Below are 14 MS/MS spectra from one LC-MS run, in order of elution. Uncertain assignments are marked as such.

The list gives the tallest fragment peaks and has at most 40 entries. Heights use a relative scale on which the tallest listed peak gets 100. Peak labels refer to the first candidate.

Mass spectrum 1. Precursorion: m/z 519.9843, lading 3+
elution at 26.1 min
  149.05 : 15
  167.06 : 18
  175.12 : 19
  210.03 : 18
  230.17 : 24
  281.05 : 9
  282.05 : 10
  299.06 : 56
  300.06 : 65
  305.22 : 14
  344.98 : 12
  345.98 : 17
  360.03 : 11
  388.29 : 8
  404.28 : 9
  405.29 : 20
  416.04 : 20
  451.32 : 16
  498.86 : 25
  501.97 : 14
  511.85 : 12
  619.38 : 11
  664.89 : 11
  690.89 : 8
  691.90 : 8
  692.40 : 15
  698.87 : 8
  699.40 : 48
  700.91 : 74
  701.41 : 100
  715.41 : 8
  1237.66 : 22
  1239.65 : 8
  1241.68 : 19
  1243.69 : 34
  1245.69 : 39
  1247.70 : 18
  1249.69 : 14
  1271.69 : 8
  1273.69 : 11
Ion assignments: 175.12: y1 | 305.22: intact tag | 619.38: b3 | 692.40: b7++
Candidate peptides: {"(tmtpro)-NTVQGFK(tmtpro)R": 0.90}

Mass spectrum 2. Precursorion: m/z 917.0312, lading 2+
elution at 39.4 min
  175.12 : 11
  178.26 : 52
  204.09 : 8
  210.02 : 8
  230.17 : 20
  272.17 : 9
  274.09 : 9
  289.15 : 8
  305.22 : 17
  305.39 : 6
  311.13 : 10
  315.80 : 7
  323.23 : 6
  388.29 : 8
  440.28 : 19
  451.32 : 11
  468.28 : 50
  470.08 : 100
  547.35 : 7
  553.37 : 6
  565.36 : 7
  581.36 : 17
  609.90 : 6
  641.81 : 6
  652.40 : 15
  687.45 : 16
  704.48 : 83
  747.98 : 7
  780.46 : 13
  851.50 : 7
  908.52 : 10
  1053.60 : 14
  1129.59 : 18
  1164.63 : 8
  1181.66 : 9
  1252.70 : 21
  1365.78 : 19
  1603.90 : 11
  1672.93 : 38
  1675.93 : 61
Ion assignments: 175.12: y1 | 272.17: y2 | 305.22: intact tag | 440.28: a1 | 468.28: b1 | 553.37: a2 | 581.36: b2 | 652.40: b3 | 687.45: y3-NH3 | 704.48: y3 | 780.46: b4 | 851.50: b5 | 908.52: prec-NH3++ | 1053.60: y6 | 1129.59: b7 | 1164.63: y7-NH3 | 1181.66: y7 | 1252.70: y8 | 1365.78: y9
Candidate peptides: {"(tmtpro)-YIAQAYDK(tmtpro)PR": 0.99}

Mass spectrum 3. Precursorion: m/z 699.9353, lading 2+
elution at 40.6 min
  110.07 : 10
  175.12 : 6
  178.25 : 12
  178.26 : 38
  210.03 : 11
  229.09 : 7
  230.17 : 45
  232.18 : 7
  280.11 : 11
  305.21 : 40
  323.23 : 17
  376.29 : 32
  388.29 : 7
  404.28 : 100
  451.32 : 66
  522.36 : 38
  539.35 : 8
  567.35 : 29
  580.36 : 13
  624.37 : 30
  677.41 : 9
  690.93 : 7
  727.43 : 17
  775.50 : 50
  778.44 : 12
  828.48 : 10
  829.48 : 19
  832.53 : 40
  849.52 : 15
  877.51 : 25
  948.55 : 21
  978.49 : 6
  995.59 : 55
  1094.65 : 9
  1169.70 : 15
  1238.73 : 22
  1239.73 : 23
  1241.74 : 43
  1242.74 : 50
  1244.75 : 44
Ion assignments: 305.21: intact tag | 376.29: a1 | 404.28: b1 | 451.32: y1 | 522.36: y2 | 539.35: a2 | 567.35: b2 | 624.37: b3 | 690.93: prec-H2O++ | 775.50: y5 | 778.44: b5 | 832.53: y6 | 849.52: a6 | 877.51: b6 | 948.55: b7 | 995.59: y7
Candidate peptides: {"(tmtpro)-VYGPGVAK(tmtpro)": 0.99}

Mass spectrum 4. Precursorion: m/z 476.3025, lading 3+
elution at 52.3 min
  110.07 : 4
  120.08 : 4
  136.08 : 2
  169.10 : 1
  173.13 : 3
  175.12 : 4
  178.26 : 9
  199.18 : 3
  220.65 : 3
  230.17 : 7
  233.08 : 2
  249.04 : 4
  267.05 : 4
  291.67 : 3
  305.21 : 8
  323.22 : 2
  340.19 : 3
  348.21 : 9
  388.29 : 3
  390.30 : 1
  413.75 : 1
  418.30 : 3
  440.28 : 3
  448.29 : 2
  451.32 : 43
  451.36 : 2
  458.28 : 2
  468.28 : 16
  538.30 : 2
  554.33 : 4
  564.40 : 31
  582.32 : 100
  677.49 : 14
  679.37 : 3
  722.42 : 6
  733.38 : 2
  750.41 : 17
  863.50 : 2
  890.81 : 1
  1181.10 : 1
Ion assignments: 136.08: imm(Y) | 169.10: int(PA) | 305.21: intact tag | 440.28: a1 | 451.32: y1 | 468.28: b1 | 554.33: a2 | 564.40: y2 | 582.32: b2 | 677.49: y3 | 679.37: b3 | 722.42: a4 | 733.38: b4-NH3 | 750.41: b4 | 863.50: b5
Candidate peptides: {"(tmtpro)-YNPAIIK(tmtpro)": 0.99}

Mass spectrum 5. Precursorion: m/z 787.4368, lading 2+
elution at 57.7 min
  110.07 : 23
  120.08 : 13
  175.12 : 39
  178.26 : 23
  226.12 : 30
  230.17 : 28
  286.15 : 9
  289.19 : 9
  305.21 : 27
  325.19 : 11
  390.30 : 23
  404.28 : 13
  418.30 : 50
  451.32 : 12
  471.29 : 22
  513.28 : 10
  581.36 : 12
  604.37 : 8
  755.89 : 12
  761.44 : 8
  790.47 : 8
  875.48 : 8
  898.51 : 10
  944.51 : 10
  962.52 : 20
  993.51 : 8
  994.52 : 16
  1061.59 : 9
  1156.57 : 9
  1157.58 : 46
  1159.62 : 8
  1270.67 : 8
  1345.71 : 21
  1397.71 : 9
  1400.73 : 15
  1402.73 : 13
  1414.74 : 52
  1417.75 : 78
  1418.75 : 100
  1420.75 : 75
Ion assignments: 120.08: imm(F) | 175.12: y1 | 286.15: y2-NH3 | 305.21: intact tag | 390.30: a1 | 418.30: b1 | 513.28: y4-NH3 | 581.36: b2 | 993.51: y8 | 1156.57: y9
Candidate peptides: {"(tmtpro)-LYSTQFNLQR": 0.90}

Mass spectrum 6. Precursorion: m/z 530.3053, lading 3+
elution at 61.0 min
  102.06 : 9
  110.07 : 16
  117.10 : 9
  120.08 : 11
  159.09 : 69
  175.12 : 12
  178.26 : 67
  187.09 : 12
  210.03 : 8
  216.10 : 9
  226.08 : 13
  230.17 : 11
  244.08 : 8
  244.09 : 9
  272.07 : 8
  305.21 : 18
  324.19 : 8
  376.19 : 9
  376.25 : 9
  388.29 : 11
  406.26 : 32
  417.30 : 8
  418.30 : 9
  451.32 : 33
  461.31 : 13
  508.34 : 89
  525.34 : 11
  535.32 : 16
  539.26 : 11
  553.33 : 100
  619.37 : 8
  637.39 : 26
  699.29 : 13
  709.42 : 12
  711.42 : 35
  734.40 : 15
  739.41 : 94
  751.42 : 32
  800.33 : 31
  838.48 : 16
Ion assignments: 102.06: imm(E) | 120.08: imm(F) | 159.09: imm(W) | 216.10: int(NE-CO) | 226.08: int(NE-H2O) | 244.09: int(NE) | 305.21: intact tag | 406.26: b1 | 451.32: y1 | 508.34: y2 | 525.34: a2 | 535.32: b2-H2O | 553.33: b2 | 619.37: y3-H2O | 637.39: y3 | 711.42: a3 | 734.40: y4-NH3 | 739.41: b3 | 751.42: y4 | 838.48: b4
Candidate peptides: {"(tmtpro)-TFWVNEGK(tmtpro)": 0.99}

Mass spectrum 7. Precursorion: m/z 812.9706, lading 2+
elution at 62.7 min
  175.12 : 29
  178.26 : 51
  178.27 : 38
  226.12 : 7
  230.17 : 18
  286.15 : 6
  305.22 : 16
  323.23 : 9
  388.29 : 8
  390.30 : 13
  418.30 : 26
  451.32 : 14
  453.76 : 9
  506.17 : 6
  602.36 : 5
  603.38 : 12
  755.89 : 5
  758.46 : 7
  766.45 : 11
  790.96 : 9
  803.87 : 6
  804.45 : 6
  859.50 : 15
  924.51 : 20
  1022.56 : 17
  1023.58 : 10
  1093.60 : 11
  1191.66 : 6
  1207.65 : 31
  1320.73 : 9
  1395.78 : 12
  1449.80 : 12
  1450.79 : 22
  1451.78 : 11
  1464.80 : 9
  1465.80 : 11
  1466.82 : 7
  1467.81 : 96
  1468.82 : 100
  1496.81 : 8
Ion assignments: 175.12: y1 | 286.15: y2-NH3 | 305.22: intact tag | 390.30: a1 | 418.30: b1 | 602.36: y5 | 603.38: b3 | 758.46: y7 | 766.45: b4 | 804.45: prec-NH3++ | 859.50: y8 | 924.51: b6 | 1022.56: y9 | 1023.58: b7 | 1093.60: y10 | 1191.66: b9-H2O | 1207.65: y11
Candidate peptides: {"(tmtpro)-LNAYTGVVSLQR": 0.99}

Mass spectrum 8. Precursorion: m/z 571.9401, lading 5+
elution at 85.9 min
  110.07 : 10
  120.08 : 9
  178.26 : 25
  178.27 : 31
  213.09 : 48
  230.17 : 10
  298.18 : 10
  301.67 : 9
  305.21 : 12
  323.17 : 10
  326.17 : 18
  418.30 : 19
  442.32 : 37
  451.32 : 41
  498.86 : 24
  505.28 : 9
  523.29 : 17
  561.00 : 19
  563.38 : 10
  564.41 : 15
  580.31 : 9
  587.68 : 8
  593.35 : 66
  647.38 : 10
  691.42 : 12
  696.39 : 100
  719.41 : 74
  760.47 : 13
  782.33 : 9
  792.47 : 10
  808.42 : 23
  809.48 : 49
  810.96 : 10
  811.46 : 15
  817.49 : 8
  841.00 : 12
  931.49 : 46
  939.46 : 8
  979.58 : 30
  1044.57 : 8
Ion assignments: 305.21: intact tag | 323.17: int(PPGA) | 418.30: b1 | 442.32: y2++ | 451.32: y1 | 498.86: y3++ | 561.00: y10+++ | 563.38: y4++ | 593.35: y11+++ | 696.39: b3 | 792.47: y9++ | 809.48: b4 | 841.00: y10++ | 979.58: b6
Candidate peptides: {"(tmtpro)-LYDILGVPPGASENELK(tmtpro)K(tmtpro)": 0.99}

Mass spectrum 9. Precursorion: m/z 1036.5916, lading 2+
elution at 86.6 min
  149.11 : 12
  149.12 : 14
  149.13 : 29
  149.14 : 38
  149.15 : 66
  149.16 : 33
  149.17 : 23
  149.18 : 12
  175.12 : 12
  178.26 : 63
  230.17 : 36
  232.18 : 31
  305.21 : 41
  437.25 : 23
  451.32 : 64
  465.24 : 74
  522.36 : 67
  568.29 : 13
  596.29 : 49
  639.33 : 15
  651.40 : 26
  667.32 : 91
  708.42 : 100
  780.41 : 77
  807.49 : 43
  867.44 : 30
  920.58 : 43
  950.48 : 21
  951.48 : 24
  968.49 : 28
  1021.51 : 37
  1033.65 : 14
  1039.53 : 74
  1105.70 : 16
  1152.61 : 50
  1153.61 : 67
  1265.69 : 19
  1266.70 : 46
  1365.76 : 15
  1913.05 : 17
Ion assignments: 305.21: intact tag | 437.25: a1 | 451.32: y1 | 465.24: b1 | 522.36: y2 | 568.29: a2 | 596.29: b2 | 639.33: a3 | 651.40: y3 | 667.32: b3 | 708.42: y4 | 780.41: b4 | 807.49: y5 | 867.44: b5 | 920.58: y6 | 950.48: b6-H2O | 951.48: b6-H2O isotope | 968.49: b6 | 1021.51: b7-H2O | 1033.65: y7 | 1039.53: b7 | 1152.61: b8 | 1153.61: b8 isotope | 1265.69: b9
Candidate peptides: {"(tmtpro)-C(cam)MALSTAILVGEAK(tmtpro)": 0.99}

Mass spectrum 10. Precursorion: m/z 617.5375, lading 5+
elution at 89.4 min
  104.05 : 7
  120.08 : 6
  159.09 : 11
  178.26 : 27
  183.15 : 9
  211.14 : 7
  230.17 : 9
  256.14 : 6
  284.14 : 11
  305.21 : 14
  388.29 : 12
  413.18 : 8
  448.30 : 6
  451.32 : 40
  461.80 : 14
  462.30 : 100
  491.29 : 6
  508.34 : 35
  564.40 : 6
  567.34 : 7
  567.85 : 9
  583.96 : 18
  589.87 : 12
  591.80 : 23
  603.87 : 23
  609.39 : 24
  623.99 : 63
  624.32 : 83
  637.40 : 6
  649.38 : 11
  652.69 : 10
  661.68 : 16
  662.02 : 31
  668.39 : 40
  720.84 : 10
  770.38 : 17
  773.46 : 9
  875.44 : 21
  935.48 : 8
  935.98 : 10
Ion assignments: 104.05: imm(M) | 305.21: intact tag | 451.32: y1 | 462.30: b3++ | 508.34: y2 | 609.39: y3 | 649.38: b6++
Candidate peptides: {"(tmtpro)-K(tmtpro)ADC(cam)TITMADSDLLALM(ox)TGK(tmtpro)": 0.65, "(tmtpro)-K(tmtpro)ADC(cam)TITM(ox)ADSDLLALMTGK(tmtpro)": 0.25}
These differ only in where the modification sits.

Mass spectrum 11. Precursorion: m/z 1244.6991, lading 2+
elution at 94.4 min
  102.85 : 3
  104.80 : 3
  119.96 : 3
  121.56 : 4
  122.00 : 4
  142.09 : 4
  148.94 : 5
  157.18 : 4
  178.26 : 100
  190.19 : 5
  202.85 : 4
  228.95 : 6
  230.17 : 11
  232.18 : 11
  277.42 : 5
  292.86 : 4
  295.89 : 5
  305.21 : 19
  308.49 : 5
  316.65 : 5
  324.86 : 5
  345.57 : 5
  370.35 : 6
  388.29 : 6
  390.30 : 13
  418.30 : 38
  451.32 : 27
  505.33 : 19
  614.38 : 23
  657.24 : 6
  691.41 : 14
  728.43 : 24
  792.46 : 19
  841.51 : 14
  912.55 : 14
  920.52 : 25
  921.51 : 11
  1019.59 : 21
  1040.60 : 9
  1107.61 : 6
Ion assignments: 305.21: intact tag | 390.30: a1 | 418.30: b1 | 451.32: y1 | 505.33: b2 | 614.38: y2 | 691.41: b3 | 728.43: y3 | 792.46: b4 | 841.51: y4 | 912.55: y5 | 920.52: b5 | 1019.59: b6 | 1040.60: y6
Candidate peptides: {"(tmtpro)-LSWTQVSNEVQALNYK(tmtpro)": 0.90}

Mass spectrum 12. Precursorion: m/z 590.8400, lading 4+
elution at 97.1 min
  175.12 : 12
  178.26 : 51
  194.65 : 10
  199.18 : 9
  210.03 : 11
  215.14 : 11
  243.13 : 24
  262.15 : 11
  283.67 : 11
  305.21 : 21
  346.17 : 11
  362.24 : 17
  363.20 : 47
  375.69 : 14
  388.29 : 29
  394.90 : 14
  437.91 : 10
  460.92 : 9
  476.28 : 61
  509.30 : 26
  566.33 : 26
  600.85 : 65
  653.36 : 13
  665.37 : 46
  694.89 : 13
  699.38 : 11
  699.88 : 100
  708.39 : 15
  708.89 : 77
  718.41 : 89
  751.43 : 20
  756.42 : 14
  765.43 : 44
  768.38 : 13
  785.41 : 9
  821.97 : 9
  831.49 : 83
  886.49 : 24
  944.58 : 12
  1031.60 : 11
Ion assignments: 175.12: y1 | 215.14: int(IT) | 243.13: int(LE) | 262.15: y2 | 305.21: intact tag | 346.17: y3-NH3 | 362.24: b1 | 363.20: y3 | 476.28: y4 | 509.30: b2 | 566.33: b3 | 600.85: b6++ | 653.36: b4 | 665.37: b7++ | 699.88: b8-H2O++ | 708.89: b8++ | 718.41: y6 | 756.42: b9-H2O++ | 765.43: b9++ | 768.38: b5 | 821.97: b10++ | 831.49: y7 | 886.49: b11++ | 944.58: y8 | 1031.60: y9
Candidate peptides: {"(tmtpro)-GFGSDK(tmtpro)ESILELITSR": 0.99}

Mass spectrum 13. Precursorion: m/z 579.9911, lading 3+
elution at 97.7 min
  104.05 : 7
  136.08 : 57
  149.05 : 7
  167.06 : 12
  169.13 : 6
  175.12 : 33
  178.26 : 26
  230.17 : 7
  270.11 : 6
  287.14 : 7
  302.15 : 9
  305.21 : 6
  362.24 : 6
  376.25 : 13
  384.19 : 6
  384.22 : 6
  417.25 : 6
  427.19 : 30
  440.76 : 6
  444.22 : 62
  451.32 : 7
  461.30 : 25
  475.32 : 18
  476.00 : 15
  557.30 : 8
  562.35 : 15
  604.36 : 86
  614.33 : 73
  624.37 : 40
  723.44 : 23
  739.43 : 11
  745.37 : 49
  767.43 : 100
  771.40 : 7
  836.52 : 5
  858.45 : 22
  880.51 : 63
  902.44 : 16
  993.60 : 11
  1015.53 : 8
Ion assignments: 104.05: imm(M) | 136.08: imm(Y) | 175.12: y1 | 270.11: int(PGD) | 302.15: int(LMG) | 305.21: intact tag | 376.25: b1 | 427.19: y4-NH3 | 444.22: y4 | 475.32: b2 | 557.30: y5 | 604.36: b3 | 614.33: y6 | 739.43: a4 | 745.37: y7 | 767.43: b4 | 858.45: y8 | 880.51: b5 | 993.60: b6
Candidate peptides: {"(tmtpro)-AVEYLLMGIPGDR": 0.99}

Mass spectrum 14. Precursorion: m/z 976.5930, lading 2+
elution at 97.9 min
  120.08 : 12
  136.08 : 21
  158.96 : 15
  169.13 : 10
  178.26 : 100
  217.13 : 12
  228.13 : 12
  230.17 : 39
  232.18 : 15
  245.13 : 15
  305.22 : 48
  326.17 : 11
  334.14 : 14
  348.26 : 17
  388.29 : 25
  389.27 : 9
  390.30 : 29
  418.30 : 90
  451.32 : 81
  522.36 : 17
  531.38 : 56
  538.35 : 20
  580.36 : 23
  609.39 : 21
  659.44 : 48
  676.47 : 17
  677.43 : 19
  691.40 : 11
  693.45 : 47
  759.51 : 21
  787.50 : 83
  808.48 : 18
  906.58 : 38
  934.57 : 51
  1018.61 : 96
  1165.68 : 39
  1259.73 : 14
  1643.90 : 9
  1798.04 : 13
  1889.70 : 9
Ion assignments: 120.08: imm(F) | 217.13: int(FP-CO) | 245.13: int(FP) | 305.22: intact tag | 326.17: int(PLD) | 390.30: a1 | 418.30: b1 | 451.32: y1 | 531.38: b2 | 580.36: y2 | 659.44: b3 | 693.45: y3 | 759.51: a4 | 787.50: b4 | 808.48: y4 | 906.58: a5 | 934.57: b5 | 1018.61: y6 | 1165.68: y7 | 1259.73: b8
Candidate peptides: {"(tmtpro)-LLQQFPLDLEK(tmtpro)": 0.99}

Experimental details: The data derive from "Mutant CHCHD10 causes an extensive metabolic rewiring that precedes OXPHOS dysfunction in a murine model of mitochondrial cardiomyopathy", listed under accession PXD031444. The sample was taken from Mus musculus. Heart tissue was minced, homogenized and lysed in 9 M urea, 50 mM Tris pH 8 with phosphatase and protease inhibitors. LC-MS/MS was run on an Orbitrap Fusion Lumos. The sample: material: heart. The digesting enzyme was trypsin. The peptide ions were fragmented by HCD; the mass spectrometer was Orbitrap Fusion Lumos.